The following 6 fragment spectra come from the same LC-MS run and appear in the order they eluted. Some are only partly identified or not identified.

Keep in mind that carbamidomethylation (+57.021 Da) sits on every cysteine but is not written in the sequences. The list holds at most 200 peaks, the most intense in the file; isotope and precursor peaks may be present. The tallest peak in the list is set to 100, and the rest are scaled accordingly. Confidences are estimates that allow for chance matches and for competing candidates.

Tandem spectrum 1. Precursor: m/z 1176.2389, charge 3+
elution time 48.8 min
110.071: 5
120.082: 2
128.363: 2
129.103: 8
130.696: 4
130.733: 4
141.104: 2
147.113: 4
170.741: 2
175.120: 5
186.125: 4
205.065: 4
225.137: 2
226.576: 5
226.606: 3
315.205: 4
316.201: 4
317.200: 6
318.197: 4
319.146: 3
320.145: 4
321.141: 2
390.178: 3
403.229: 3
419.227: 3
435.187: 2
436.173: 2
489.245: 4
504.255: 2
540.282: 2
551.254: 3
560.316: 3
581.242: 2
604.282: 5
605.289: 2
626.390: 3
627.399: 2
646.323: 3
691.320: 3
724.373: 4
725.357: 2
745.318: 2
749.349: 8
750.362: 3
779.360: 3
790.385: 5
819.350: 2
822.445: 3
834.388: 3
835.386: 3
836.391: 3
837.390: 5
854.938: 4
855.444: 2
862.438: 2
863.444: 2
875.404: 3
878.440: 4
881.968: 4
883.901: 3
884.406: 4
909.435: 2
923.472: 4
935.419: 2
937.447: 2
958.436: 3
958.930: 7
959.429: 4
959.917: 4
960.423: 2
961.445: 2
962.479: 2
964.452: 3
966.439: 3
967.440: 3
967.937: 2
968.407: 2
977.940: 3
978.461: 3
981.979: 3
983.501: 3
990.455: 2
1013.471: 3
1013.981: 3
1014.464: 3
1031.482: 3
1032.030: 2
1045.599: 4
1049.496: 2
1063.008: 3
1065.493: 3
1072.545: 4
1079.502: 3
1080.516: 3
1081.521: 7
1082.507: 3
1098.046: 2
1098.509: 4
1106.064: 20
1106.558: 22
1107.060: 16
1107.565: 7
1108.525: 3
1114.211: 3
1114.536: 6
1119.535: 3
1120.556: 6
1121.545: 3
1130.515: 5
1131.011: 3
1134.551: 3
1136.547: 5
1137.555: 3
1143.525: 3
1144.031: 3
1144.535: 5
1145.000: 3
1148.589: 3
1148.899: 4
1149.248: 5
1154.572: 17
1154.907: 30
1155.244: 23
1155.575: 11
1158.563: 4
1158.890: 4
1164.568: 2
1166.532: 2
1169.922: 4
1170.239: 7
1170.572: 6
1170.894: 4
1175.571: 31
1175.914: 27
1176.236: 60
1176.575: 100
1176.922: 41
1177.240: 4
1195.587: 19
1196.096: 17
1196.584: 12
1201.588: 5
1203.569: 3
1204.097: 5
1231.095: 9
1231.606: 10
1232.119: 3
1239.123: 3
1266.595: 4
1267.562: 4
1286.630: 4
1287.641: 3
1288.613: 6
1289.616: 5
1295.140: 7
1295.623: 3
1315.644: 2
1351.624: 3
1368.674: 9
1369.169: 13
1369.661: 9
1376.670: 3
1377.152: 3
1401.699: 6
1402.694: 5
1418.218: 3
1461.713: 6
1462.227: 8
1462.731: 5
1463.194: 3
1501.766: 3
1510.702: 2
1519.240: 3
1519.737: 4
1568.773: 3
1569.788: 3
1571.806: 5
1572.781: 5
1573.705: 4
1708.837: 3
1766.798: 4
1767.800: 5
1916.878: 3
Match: GKGM[Oxidation]VDSVFQAPMGTGTHHAVLSSYEYVSQGLR as its M+1 isotope
Match confidence: very high, 99%
Fragment matches:
m/z 175.12: y1 +R
m/z 560.32: y5
m/z 822.45: y7 +YV
m/z 1201.59: y10 +SYE
m/z 1288.61: y11 +S
m/z 1401.70: y12 +L
m/z 1571.81: y14 +AV
m/z 1708.84: y15 +H
m/z 854.94: y15²⁺
m/z 923.47: y16²⁺ +H
m/z 1081.52: y20²⁺
m/z 1195.59: y22²⁺ +PM
m/z 1231.10: y23²⁺ +A
m/z 1295.14: y24²⁺ +Q
m/z 1368.67: y25²⁺ +F
m/z 1418.22: y26²⁺ +V
m/z 1461.71: y27²⁺ +S
m/z 1519.24: y28²⁺ +D
m/z 1568.77: y29²⁺ +V
m/z 186.13: b2 +GK
m/z 390.18: b4 +GM[Oxidation]
m/z 489.25: b5 +V
m/z 604.28: b6 +D
m/z 691.32: b7 +S
m/z 790.39: b8 +V
m/z 937.45: b9 +F
m/z 1065.49: b10 +Q
m/z 1136.55: b11 +A
m/z 909.44: b18²⁺
m/z 977.94: b19²⁺ +H
m/z 1013.47: b20²⁺ +A
m/z 1063.01: b21²⁺ +V
m/z 1119.54: b22²⁺ +L
m/z 1072.55: y20-H2O²⁺
m/z 1286.63: y24-NH3²⁺
m/z 1510.70: y28-NH3²⁺
m/z 225.14: b3-H2O
m/z 540.28: b6-CH4SO
m/z 1154.57: precursor-CH4SO³⁺
m/z 1169.92: precursor-H2O³⁺
m/z 1170.24: precursor-NH3³⁺
m/z 110.07: immonium H
m/z 120.08: immonium F
m/z 605.29: b6 13C
m/z 855.44: y15²⁺ 13C
m/z 1013.98: b20²⁺ 13C
m/z 1137.56: b11 13C
m/z 1154.91: precursor-CH4SO³⁺ 13C
m/z 1155.24: precursor-CH4SO³⁺ 13C2
m/z 1155.58: precursor-CH4SO³⁺ 13C3
m/z 1170.57: precursor-NH3³⁺ 13C
m/z 1196.10: y22²⁺ 13C
m/z 1231.61: y23²⁺ 13C
m/z 1289.62: y11 13C
m/z 1369.17: y25²⁺ 13C
m/z 1369.66: y25²⁺ 13C2
m/z 1402.69: y12 13C
m/z 1462.23: y27²⁺ 13C
m/z 1462.73: y27²⁺ 13C2
m/z 1519.74: y28²⁺ 13C

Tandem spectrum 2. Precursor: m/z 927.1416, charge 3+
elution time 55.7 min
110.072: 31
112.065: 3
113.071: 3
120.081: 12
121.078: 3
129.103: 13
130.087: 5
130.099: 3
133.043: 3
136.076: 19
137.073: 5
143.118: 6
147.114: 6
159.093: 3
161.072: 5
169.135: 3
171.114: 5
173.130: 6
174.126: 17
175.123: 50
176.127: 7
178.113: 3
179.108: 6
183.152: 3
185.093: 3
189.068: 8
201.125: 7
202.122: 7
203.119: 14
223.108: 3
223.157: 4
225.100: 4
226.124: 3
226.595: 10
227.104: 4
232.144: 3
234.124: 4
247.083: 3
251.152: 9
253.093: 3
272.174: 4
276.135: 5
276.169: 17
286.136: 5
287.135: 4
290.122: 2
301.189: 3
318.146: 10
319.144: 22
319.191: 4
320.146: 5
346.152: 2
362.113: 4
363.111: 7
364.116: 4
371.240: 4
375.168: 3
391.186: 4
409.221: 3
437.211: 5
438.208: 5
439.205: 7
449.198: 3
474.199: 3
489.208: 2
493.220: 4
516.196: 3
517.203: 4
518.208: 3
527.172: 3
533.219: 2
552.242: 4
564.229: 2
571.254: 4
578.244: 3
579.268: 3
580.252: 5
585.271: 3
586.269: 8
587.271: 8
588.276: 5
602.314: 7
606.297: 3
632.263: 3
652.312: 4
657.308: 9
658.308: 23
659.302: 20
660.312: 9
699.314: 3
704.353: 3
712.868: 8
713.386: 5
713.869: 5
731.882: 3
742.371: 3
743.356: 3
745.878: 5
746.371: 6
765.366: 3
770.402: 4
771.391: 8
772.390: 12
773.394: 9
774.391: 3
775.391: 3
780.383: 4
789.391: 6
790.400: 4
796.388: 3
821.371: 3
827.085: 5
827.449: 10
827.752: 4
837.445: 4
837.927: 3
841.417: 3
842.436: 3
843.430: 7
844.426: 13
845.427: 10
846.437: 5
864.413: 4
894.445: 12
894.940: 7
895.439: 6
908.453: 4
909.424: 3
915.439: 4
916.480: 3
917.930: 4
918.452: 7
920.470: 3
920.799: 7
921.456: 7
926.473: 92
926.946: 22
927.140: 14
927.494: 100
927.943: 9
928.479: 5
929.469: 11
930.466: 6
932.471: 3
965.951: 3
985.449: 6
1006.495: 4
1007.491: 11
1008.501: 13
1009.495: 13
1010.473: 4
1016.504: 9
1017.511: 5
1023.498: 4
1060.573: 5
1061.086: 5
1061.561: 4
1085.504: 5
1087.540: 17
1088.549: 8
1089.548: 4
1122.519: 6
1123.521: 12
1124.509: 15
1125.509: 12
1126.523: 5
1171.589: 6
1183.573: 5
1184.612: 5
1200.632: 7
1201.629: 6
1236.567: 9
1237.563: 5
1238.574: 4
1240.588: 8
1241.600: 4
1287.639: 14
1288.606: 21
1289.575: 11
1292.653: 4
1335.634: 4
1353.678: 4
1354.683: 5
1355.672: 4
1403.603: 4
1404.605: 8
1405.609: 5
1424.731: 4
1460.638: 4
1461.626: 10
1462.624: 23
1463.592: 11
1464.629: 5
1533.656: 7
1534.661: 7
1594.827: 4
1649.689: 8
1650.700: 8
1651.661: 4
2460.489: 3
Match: GLEHDFSQAVVGIHSIASPQVVDDTR as its M+2 isotope
Match confidence: very high, 99%
Fragment matches:
m/z 175.12: y1 +R
m/z 276.17: y2 +T
m/z 704.35: y6
m/z 929.47: y8 +PQ
m/z 1016.50: y9 +S
m/z 1087.54: y10 +A
m/z 1200.63: y11 +I
m/z 1287.64: y12 +S
m/z 1424.73: y13 +H
m/z 712.87: y13²⁺
m/z 1594.83: y15 +GI
m/z 171.11: b2 +GL
m/z 437.21: b4 +EH
m/z 552.24: b5 +D
m/z 699.31: b6 +F
m/z 985.45: b9 +SQA
m/z 493.22: b9²⁺
m/z 1183.57: b11 +VV
m/z 1240.59: b12 +G
m/z 1353.68: b13 +I
m/z 745.88: b14²⁺ +H
m/z 789.39: b15²⁺ +S
m/z 449.20: b8-NH3²⁺
m/z 780.38: b15-H2O²⁺
m/z 143.12: a2
m/z 409.22: a4
m/z 920.47: precursor-H2O³⁺
m/z 920.80: precursor-NH3³⁺
m/z 926.47: precursor³⁺
m/z 287.14: int SQA
m/z 110.07: immonium H
m/z 120.08: immonium F
m/z 176.13: y1 13C
m/z 930.47: y8 13C
m/z 1017.51: y9 13C
m/z 1088.55: y10 13C
m/z 1089.55: y10 13C2
m/z 1201.63: y11 13C
m/z 1241.60: b12 13C
m/z 1354.68: b13 13C

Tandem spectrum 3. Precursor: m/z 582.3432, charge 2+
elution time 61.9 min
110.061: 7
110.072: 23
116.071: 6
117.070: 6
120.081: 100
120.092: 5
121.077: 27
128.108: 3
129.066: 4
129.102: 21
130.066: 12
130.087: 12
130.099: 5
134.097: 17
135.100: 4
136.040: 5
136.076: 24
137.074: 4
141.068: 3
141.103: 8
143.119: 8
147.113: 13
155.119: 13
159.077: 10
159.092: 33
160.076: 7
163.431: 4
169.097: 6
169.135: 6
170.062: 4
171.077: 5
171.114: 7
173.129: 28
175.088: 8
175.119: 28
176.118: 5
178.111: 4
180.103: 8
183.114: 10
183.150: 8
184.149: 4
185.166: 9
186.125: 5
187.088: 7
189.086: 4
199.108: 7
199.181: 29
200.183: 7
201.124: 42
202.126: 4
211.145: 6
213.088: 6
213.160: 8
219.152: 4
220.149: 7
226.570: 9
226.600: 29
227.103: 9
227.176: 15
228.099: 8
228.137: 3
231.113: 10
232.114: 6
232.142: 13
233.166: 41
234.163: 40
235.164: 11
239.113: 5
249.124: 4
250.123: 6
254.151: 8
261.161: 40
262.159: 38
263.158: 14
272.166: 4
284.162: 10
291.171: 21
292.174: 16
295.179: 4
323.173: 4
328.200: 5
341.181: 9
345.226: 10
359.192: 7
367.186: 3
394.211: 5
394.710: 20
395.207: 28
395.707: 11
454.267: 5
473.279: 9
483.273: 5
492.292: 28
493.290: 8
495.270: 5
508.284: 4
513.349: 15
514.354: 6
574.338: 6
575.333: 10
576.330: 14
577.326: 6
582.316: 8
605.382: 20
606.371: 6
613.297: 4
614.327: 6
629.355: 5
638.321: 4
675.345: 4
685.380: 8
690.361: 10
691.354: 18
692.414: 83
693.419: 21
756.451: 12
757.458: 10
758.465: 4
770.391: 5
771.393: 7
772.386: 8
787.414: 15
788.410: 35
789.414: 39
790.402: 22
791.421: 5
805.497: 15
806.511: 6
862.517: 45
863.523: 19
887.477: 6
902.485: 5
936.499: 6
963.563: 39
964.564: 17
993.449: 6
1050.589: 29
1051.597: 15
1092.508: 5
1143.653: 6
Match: LSTGLSLFLGR
Match confidence: very high, 99%
Fragment matches:
m/z 175.12: y1 +R
m/z 232.14: y2 +G
m/z 345.23: y3 +L
m/z 492.29: y4 +F
m/z 605.38: y5 +L
m/z 692.41: y6 +S
m/z 805.50: y7 +L
m/z 862.52: y8 +G
m/z 963.56: y9 +T
m/z 1050.59: y10 +S
m/z 201.12: b2 +LS
m/z 359.19: b4 +TG
m/z 328.20: y3-NH3
m/z 473.28: y9-H2O²⁺
m/z 183.11: b2-H2O
m/z 284.16: b3-H2O
m/z 341.18: b4-H2O
m/z 454.27: b5-H2O
m/z 173.13: a2
m/z 120.08: immonium F
m/z 202.13: b2 13C
m/z 693.42: y6 13C
m/z 863.52: y8 13C
m/z 964.56: y9 13C
m/z 1051.60: y10 13C

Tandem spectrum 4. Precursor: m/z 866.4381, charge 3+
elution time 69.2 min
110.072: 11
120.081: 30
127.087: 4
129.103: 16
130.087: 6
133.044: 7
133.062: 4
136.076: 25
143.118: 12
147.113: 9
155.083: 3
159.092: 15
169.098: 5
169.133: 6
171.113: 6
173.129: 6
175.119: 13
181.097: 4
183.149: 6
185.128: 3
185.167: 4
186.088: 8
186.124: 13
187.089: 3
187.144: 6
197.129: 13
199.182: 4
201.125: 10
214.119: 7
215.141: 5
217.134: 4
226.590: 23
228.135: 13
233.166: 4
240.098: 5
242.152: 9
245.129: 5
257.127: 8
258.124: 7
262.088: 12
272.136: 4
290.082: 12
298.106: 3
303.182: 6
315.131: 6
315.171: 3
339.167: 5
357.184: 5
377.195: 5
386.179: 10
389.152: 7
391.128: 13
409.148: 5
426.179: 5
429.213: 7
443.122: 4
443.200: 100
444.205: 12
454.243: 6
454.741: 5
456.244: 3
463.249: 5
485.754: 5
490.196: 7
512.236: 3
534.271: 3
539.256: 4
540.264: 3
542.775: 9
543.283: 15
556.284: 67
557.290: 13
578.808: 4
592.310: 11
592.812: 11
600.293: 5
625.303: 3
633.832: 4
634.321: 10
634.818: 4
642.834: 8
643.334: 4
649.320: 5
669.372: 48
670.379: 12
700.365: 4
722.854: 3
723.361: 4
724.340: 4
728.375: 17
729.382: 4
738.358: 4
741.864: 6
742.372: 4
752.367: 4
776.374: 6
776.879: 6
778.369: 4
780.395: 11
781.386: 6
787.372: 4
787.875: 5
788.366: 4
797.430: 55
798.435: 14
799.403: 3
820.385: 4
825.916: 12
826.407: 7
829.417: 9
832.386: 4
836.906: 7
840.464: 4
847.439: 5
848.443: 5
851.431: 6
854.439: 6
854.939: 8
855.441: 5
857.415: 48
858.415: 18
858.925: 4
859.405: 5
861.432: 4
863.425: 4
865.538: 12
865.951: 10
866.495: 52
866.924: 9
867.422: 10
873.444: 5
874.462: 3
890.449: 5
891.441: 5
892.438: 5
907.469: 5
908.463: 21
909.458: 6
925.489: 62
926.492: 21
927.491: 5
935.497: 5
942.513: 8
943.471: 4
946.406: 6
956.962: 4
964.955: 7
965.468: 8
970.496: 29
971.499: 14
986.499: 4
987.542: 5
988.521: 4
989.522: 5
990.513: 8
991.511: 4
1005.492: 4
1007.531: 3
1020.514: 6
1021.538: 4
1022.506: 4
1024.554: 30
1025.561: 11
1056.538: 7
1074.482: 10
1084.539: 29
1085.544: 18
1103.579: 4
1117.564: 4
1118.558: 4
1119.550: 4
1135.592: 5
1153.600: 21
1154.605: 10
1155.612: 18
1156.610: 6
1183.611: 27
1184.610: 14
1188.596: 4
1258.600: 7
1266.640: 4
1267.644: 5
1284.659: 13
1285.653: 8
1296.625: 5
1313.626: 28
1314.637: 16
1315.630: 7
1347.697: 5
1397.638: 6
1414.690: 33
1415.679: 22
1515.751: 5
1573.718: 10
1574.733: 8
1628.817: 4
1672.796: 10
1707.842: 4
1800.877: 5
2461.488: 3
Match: GRDTLGQEINVTCEVQQLLGNN[Ammonia-loss]R
Match confidence: very low, 35%
Other contenders: GRDTLGQEINVTCEVQQLLGN[Ammonia-loss]NR [very low, 35%]; something else [very low, 30%]
Same sequence; the site is what is uncertain.
Fragment matches, assuming the first:
m/z 175.12: y1 +R
m/z 272.14: y2 +N[Ammonia-loss]
m/z 386.18: y3 +N
m/z 443.20: y4 +G
m/z 556.28: y5 +L
m/z 669.37: y6 +L
m/z 797.43: y7 +Q
m/z 925.49: y8 +Q
m/z 463.25: y8²⁺
m/z 1024.55: y9 +V
m/z 1153.60: y10 +E
m/z 1313.63: y11 +C
m/z 1414.69: y12 +T
m/z 543.28: b5
m/z 728.38: b7 +GQ
m/z 857.42: b8 +E
m/z 429.21: b8²⁺
m/z 970.50: b9 +I
m/z 485.75: b9²⁺
m/z 1084.54: b10 +N
m/z 542.78: b10²⁺
m/z 1183.61: b11 +V
m/z 592.31: b11²⁺
m/z 1284.66: b12 +T
m/z 642.83: b12²⁺
m/z 722.85: b13²⁺ +C
m/z 1573.72: b14 +E
m/z 787.37: b14²⁺
m/z 1672.80: b15 +V
m/z 836.91: b15²⁺
m/z 1800.88: b16 +Q
m/z 964.96: b17²⁺ +Q
m/z 426.18: y4-NH3
m/z 539.26: y5-NH3
m/z 780.40: y7-NH3
m/z 908.46: y8-NH3
m/z 1007.53: y9-NH3
m/z 1135.59: y10-H2O
m/z 1296.63: y11-NH3
m/z 1397.64: y12-NH3
m/z 534.27: b10-NH3²⁺
m/z 1266.64: b12-H2O
m/z 1267.64: b12-NH3
m/z 633.83: b12-H2O²⁺
m/z 634.32: b12-NH3²⁺
m/z 778.37: b14-H2O²⁺
m/z 829.42: a8
m/z 1155.61: a11
m/z 143.12: int LG-CO
m/z 171.11: int LG
m/z 173.13: int VT-CO
m/z 186.09: int GQ
m/z 186.12: int NV-CO
m/z 187.14: int TL-CO
m/z 197.13: int TL-H2O
m/z 201.13: int VT
m/z 214.12: int NV
m/z 215.14: int TL
m/z 228.14: int IN
m/z 242.15: int QL
m/z 257.13: int QQ
m/z 262.09: int TC
m/z 290.08: int CE
m/z 315.13: int GQE
m/z 389.15: int CEV
m/z 391.13: int TCE
m/z 456.24: int EINV
m/z 490.20: int VTCE
m/z 133.04: immonium C(cam)
m/z 444.21: y4 13C
m/z 557.29: y5 13C
m/z 592.81: b11²⁺ 13C
m/z 634.82: b12-NH3²⁺ 13C
m/z 643.33: b12²⁺ 13C
m/z 670.38: y6 13C
m/z 723.36: b13²⁺ 13C
m/z 729.38: b7 13C
m/z 787.88: b14²⁺ 13C
m/z 798.44: y7 13C
m/z 858.42: b8 13C
m/z 926.49: y8 13C
m/z 927.49: y8 13C2
m/z 971.50: b9 13C
m/z 1025.56: y9 13C
m/z 1085.54: b10 13C
m/z 1154.61: y10 13C
m/z 1156.61: a11 13C
m/z 1184.61: b11 13C
m/z 1285.65: b12 13C
m/z 1314.64: y11 13C
m/z 1315.63: y11 13C2
m/z 1574.73: b14 13C

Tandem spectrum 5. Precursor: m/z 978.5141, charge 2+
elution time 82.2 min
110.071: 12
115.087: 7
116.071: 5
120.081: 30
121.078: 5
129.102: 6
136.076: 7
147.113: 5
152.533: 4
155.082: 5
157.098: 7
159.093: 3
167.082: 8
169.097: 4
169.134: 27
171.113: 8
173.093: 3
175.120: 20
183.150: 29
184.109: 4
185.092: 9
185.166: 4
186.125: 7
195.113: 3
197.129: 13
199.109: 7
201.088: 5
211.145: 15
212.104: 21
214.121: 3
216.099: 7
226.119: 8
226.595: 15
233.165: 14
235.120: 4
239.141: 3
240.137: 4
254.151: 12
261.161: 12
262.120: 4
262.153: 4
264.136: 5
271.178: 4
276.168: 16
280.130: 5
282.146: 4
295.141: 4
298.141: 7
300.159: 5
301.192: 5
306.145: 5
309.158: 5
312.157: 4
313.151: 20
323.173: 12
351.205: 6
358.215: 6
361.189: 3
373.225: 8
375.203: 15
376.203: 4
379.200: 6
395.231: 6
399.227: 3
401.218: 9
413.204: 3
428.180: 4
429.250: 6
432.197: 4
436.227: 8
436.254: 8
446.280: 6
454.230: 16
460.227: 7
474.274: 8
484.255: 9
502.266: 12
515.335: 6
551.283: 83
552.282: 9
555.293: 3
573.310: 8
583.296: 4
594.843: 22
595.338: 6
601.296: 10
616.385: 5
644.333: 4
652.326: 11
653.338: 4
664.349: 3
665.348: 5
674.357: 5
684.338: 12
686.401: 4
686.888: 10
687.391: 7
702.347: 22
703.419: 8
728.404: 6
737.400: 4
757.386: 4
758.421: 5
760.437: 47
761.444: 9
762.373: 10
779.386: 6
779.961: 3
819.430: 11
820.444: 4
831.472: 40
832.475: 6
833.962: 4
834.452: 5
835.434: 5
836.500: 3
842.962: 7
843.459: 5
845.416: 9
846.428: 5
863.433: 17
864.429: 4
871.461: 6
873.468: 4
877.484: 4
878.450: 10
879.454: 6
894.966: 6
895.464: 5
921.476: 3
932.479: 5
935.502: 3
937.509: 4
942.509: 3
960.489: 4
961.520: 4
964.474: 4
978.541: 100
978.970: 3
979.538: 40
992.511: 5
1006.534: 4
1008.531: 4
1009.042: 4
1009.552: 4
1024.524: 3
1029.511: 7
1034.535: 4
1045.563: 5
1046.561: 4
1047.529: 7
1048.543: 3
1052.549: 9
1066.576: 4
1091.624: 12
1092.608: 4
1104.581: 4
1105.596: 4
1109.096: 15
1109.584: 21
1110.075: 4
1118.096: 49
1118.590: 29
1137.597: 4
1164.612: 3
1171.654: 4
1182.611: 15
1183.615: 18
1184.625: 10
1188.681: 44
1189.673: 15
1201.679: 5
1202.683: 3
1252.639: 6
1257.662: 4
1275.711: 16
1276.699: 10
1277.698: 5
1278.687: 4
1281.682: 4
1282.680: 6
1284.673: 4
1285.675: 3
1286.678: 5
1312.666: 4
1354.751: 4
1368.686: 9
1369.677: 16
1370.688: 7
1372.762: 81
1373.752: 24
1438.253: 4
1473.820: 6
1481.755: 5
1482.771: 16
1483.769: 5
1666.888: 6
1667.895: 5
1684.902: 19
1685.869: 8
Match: unassigned

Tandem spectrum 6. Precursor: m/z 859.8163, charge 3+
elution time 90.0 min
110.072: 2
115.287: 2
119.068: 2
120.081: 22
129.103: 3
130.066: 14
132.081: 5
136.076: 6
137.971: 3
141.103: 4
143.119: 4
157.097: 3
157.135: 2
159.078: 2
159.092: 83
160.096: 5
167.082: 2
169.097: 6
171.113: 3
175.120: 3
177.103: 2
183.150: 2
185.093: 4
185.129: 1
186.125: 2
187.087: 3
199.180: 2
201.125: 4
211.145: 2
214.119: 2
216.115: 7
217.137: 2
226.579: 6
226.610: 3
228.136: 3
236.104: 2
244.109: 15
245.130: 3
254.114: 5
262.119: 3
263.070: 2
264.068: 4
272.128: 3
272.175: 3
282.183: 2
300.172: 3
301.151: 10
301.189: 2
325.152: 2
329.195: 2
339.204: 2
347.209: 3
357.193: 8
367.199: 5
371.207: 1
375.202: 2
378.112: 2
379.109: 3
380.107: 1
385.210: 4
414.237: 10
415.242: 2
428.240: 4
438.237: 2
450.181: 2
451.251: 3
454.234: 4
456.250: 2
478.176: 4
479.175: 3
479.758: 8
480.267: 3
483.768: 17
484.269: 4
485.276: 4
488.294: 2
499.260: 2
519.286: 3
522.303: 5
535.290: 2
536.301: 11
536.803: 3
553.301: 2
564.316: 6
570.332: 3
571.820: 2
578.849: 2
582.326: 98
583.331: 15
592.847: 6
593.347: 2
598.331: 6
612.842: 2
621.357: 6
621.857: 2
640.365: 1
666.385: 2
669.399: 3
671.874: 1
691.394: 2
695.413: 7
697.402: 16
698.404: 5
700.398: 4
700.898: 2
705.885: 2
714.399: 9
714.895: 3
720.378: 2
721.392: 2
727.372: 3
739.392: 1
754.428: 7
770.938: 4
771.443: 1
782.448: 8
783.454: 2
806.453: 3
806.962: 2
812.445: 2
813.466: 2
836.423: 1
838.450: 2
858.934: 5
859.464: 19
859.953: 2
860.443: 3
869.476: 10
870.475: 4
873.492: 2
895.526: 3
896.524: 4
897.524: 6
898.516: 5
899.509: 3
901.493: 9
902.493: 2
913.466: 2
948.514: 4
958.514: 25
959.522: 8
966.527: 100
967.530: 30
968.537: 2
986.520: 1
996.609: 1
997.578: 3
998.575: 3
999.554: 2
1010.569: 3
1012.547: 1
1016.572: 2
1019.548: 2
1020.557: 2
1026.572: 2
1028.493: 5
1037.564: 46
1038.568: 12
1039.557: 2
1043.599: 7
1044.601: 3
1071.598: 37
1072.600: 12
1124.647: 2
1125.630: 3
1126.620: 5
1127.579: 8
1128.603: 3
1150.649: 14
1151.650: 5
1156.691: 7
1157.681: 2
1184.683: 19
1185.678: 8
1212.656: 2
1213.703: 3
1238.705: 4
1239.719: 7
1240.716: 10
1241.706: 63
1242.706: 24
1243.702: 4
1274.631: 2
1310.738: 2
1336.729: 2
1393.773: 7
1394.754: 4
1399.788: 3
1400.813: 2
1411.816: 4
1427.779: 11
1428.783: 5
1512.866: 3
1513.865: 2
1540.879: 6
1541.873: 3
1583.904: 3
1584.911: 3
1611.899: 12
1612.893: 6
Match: RDLNVVGFGLIGWLAPSSIPAIN[Ammonia-loss]GK
Match confidence: moderate, 65%
Other contenders: something else [very low, 35%]
Fragment matches:
m/z 301.15: y3 +N[Ammonia-loss]GK
m/z 414.24: y4 +I
m/z 582.33: y6 +PA
m/z 695.41: y7 +I
m/z 782.45: y8 +S
m/z 869.48: y9 +S
m/z 966.53: y10 +P
m/z 483.77: y10²⁺
m/z 1037.56: y11 +A
m/z 519.29: y11²⁺
m/z 1150.65: y12 +L
m/z 1336.73: y13 +W
m/z 499.26: b4
m/z 598.33: b5 +V
m/z 697.40: b6 +V
m/z 754.43: b7 +G
m/z 901.49: b8 +F
m/z 451.25: b8²⁺
m/z 958.51: b9 +G
m/z 479.76: b9²⁺
m/z 1071.60: b10 +L
m/z 536.30: b10²⁺
m/z 1184.68: b11 +I
m/z 592.85: b11²⁺
m/z 1241.71: b12 +G
m/z 621.36: b12²⁺
m/z 1427.78: b13 +W
m/z 714.40: b13²⁺
m/z 1540.88: b14 +L
m/z 770.94: b14²⁺
m/z 1611.90: b15 +A
m/z 806.45: b15²⁺
m/z 129.10: y1-H2O
m/z 186.13: y2-H2O
m/z 948.51: y10-H2O
m/z 1019.55: y11-H2O
m/z 612.84: b12-NH3²⁺
m/z 705.89: b13-NH3²⁺
m/z 873.49: a8
m/z 1043.60: a10
m/z 1156.69: a11
m/z 1213.70: a12
m/z 1399.79: a13
m/z 1512.87: a14
m/z 1583.90: a15
m/z 141.10: int AP-CO
m/z 143.12: int GL-CO
m/z 157.10: int VG
m/z 157.14: int LA-CO
m/z 167.08: int PS-H2O
m/z 169.10: int AP
m/z 171.11: int GL
m/z 183.15: int IP-CO
m/z 185.09: int PS
m/z 185.13: int LA
m/z 201.13: int SI
m/z 211.15: int IP
m/z 214.12: int NV
m/z 216.12: int GW-CO
m/z 228.14: int LN
m/z 244.11: int GW
m/z 254.11: int PSS-H2O
m/z 262.12: int GFG
m/z 272.13: int PSS
m/z 272.18: int WL-CO
m/z 282.18: int LAP
m/z 300.17: int WL
m/z 357.19: int IGW
m/z 371.21: int WLA
m/z 375.20: int GFGL
m/z 385.21: int PSSI
m/z 553.30: int PSSIPA
m/z 120.08: immonium F
m/z 159.09: immonium W
m/z 160.10: immonium W 13C
m/z 415.24: y4 13C
m/z 484.27: y10²⁺ 13C
m/z 536.80: b10²⁺ 13C
m/z 583.33: y6 13C
m/z 593.35: b11²⁺ 13C
m/z 621.86: b12²⁺ 13C
m/z 698.40: b6 13C
m/z 714.90: b13²⁺ 13C
m/z 771.44: b14²⁺ 13C
m/z 783.45: y8 13C
m/z 870.48: y9 13C
m/z 902.49: b8 13C
m/z 959.52: b9 13C
m/z 967.53: y10 13C
m/z 968.54: y10 13C2
m/z 1020.56: y11-H2O 13C
m/z 1038.57: y11 13C
m/z 1044.60: a10 13C
m/z 1072.60: b10 13C
m/z 1151.65: y12 13C
m/z 1185.68: b11 13C
m/z 1242.71: b12 13C
m/z 1243.70: b12 13C2
m/z 1428.78: b13 13C
m/z 1513.87: a14 13C
m/z 1541.87: b14 13C
m/z 1584.91: a15 13C
m/z 1612.89: b15 13C

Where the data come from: Source organism: Arabidopsis thaliana. The study asks how state transitions affect thylakoid protein turnover in Arabidopsis. In vivo 15N labelling was used to measure turnover rates in wild type Col-0 and in stn7-1 and tap38-1 knockout mutants, which are locked in State I and State II respectively. Only two wild-type runs, at labelling time points T0 and T1, are present here. The protease here was trypsin. Tandem mass spectra were obtained on Orbitrap Exploris 240 by means of HCD fragmentation.